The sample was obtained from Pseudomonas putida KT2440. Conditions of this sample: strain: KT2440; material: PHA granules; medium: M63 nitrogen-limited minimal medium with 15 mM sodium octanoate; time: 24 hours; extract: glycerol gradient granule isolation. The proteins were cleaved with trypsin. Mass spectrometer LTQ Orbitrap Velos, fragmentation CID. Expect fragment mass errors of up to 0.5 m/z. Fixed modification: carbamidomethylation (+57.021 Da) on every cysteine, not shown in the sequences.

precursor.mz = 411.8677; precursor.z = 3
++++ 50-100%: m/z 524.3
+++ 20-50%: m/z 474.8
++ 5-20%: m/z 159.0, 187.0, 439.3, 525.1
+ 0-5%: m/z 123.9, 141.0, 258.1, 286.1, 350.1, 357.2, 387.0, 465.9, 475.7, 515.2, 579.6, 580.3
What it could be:
- GEVASQEEKEK (confidence 90%)
Modified residues: none | Theoretical neutral mass: 1232.5885 Da | Mass error: -5.8 ppm | Bond coverage: 3 of 10 | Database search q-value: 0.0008 | Taxon: Pseudomonas putida | Precursor neutral mass: 1232.581 Da | Residues the ladder does not order: G1-E2, S5-K11
Explained peaks: 159.0 a2, 187.0 b2, 286.1 b3, 357.2 b4, 439.3 y7^2, 474.8 y8^2, 524.3 y9^2